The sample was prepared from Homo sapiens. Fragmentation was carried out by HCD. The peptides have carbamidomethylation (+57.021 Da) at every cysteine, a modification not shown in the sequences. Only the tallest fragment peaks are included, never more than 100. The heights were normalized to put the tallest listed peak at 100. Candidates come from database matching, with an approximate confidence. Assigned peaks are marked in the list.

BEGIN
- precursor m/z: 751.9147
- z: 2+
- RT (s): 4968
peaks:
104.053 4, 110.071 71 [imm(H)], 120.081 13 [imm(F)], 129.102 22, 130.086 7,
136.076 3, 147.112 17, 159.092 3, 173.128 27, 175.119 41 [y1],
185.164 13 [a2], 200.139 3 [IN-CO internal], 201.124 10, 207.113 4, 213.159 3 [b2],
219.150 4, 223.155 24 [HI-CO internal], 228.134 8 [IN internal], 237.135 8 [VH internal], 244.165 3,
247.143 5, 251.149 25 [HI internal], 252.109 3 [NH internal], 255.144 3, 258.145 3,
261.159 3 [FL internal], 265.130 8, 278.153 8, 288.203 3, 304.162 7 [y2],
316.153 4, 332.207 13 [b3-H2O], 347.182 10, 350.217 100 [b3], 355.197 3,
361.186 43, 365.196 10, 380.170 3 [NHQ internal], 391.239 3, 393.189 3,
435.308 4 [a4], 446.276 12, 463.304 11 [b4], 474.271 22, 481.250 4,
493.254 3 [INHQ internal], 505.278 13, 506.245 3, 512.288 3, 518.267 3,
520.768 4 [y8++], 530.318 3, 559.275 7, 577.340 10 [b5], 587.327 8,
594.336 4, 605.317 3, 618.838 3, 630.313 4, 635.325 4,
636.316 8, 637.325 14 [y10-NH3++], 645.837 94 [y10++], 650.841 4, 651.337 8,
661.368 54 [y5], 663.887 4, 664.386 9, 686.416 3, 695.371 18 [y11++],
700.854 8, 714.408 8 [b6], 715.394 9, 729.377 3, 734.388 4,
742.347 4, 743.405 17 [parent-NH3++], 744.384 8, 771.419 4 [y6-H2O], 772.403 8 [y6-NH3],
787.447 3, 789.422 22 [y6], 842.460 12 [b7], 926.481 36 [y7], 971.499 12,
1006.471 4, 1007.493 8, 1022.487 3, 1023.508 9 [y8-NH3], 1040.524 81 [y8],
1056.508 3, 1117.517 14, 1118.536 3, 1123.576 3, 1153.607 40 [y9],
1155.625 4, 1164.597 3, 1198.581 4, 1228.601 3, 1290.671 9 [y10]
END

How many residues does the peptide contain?
Length: 12 residues.

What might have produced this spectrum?
IVHINHQPFLER - 99%